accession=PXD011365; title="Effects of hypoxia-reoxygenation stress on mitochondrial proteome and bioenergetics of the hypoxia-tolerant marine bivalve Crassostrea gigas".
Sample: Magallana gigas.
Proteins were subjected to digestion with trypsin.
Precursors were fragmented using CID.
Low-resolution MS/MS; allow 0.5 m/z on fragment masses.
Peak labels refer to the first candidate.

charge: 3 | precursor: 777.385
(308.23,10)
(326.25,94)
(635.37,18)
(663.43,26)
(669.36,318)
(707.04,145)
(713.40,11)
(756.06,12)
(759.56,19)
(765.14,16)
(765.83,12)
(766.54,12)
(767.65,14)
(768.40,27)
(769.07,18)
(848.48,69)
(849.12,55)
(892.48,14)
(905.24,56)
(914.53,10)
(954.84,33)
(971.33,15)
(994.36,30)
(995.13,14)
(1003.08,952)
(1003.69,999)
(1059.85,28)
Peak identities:
* 848.48 = y15++
* 905.24 = y16++
* 954.84 = y17++
* 1003.08 = y18++
* 669.36 = y18+++
* 1059.85 = y19++
* 707.04 = y19+++
* 326.25 = b3
Potential peptides:
* DPIPVLPTVHYNM[Oxidation]GGTPTNYK - fairly confident
Modified residues: oxidation on M13
Cleavages seen: 5 of 20
Neutral mass: 2329.133 Da